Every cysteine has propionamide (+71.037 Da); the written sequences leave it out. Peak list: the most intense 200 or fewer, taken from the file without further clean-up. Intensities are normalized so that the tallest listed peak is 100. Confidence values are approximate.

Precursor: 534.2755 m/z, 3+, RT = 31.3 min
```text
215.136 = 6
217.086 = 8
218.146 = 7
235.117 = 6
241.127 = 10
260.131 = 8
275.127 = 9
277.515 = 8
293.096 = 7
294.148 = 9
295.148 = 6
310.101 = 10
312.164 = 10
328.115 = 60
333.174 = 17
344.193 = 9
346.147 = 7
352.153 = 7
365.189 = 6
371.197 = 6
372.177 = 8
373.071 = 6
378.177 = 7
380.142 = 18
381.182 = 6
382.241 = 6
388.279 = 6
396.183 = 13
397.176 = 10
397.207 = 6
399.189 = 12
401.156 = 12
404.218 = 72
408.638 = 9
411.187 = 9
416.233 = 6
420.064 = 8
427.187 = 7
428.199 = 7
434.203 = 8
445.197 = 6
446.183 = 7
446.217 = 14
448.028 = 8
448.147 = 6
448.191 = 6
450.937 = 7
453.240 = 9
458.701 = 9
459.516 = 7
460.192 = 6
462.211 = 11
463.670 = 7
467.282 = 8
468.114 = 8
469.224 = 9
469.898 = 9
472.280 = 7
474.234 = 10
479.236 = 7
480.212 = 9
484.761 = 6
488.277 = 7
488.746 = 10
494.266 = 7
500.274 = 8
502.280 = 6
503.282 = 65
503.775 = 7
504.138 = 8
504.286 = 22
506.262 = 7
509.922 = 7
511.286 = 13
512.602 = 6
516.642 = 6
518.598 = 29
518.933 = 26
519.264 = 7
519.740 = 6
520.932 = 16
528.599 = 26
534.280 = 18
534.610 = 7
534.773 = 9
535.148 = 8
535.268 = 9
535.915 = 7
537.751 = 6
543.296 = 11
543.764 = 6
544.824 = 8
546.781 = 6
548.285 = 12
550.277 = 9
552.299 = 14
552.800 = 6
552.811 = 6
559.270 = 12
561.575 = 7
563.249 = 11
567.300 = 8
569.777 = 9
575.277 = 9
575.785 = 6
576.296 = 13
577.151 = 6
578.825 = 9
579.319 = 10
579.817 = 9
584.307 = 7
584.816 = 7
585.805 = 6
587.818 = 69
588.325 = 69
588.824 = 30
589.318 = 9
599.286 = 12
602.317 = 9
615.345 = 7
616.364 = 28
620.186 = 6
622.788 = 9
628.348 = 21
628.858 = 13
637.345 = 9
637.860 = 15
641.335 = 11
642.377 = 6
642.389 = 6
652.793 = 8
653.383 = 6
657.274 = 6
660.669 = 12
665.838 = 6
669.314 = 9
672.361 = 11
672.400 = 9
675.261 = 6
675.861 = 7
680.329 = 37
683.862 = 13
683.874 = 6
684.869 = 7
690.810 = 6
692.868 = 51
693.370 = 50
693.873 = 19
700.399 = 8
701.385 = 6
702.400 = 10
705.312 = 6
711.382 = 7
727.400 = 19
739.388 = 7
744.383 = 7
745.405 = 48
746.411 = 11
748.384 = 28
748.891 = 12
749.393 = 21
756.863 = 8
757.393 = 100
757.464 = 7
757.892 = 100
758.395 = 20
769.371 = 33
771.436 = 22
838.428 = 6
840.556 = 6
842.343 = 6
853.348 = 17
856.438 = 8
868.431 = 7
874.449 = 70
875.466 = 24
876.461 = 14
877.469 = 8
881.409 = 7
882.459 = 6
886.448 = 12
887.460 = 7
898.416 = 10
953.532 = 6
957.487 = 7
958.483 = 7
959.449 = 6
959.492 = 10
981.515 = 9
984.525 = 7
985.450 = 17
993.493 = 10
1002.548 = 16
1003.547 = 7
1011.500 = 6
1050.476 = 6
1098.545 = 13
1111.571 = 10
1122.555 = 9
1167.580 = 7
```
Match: SEE[Dehydrated]VATKEELVADAK (0.85); something unlisted (0.15)
Formula: C68H113N17O27
Precursor mass error: +3.4 ppm
Cleavages seen: 13 of 14
Neutral mass: 1599.805 Da
Residues whose order the peaks leave open: A14-K15
Peak assignments: y2 218.146 | y3 333.174 | y4 404.218 | y5 503.282 | y6 616.364 | y7 745.405 | y8 874.449 | y9 1002.548 | y10++ 552.299 | y11++ 587.818 | y12++ 637.345 | y13++ 692.868 | y14++ 757.393 | b2 217.086 | b3 328.115 | b4 427.187 | b9 985.450 | b10 1098.545 | y7-H2O 727.400 | y8-H2O 856.438 | y9-H2O 984.525 | y10-H2O++ 543.296 | y11-H2O++ 578.825 | y12-H2O++ 628.348 | y13-H2O++ 683.862 | y14-H2O++ 748.384 | b3-H2O 310.101 | b5-H2O 480.212 | a4 399.189 | prec-NH3+++ 528.599 | internal EEL 372.177 | internal EE[Dehydrated]VA 411.187 | internal KEEL 500.274 | y5 isotope 504.286 | y10++ isotope 552.800 | y11++ isotope 588.325 | y11++ 2nd isotope 588.824 | y13++ isotope 693.370 | y13++ 2nd isotope 693.873 | y7 isotope 746.411 | y14-H2O++ isotope 748.891 | y14-H2O++ 2nd isotope 749.393 | y14++ isotope 757.892 | y14++ 2nd isotope 758.395 | y9 isotope 1003.547

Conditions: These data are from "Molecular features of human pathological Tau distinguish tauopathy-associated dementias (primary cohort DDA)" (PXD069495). Sample from Homo sapiens. Enzymatic digestion was performed using trypsin. Instrument: timsTOF Pro.